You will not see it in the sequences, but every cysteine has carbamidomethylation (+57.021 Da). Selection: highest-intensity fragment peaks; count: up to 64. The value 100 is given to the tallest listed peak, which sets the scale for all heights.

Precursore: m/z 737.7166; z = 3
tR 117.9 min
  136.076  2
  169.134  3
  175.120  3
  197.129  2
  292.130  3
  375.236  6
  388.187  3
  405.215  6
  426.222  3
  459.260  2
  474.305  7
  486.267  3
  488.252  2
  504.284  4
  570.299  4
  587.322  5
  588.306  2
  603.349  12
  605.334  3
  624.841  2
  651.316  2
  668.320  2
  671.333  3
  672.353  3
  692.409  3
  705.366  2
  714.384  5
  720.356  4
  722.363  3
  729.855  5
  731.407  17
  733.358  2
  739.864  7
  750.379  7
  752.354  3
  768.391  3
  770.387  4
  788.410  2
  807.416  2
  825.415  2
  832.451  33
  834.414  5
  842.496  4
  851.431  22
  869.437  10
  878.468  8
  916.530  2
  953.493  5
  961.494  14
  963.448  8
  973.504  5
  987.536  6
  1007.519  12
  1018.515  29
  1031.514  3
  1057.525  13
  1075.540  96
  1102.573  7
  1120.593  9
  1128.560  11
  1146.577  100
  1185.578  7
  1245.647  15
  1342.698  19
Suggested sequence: QYLVTYTPVAGGETQEVTVR, 0.99
Chemical formula: C98H155N25O33
Intensity explained: 76%
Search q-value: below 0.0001
Source protein: Collagen alpha-1(XII) chain (COL12A1, Q99715)
Taxon: Homo sapiens
Order taken from the database: Q1-Y2, T18-V19
Annotated peaks: 136.08 -> immonium Y | 169.13 -> int PV-CO | 175.12 -> y1 | 197.13 -> int PV | 292.13 -> b2 | 375.24 -> y3 | 388.19 -> b3-NH3 | 405.22 -> b3 | 474.31 -> y4 | 486.27 -> b4-H2O | 504.28 -> b4 | 587.32 -> b5-H2O | 588.31 -> b5-NH3 | 603.35 -> y5 | 605.33 -> b5 | 714.38 -> y6-NH3 | 731.41 -> y6 | 750.38 -> b6-H2O | 768.39 -> b6 | 832.45 -> y7 | 851.43 -> b7-H2O | 869.44 -> b7 | 961.49 -> y8 | 1018.52 -> y9 | 1057.53 -> y10-H2O | 1075.54 -> y10 | 1128.56 -> y11-H2O | 1146.58 -> y11 | 1245.65 -> y12 | 1342.70 -> y13

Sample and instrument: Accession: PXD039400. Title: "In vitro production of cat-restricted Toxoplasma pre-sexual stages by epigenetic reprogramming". Species listed for the study: Homo sapiens and Toxoplasma gondii RH. Infected human fibroblasts were lysed in cell lysis buffer. Proteins were stacked on a NuPAGE gel and digested in-gel with trypsin. NanoLC-MS/MS used a 200 cm µPAC column, a 360-min gradient and a Q Exactive HF. Sample details: strain: RH AP2XII-1 mAID / AP2XI-2 mAID; material: infected human foreskin fibroblast cells; genotype: AP2XII-1 and AP2XI-2 conditional double knockdown (auxin-inducible degron); treatment: indole-3-acetic acid (AP2 depletion); time: 48 h; medium: DMEM with 10% fetal bovine serum. The protease here was trypsin. The experiment used Q Exactive HF as its mass spectrometer.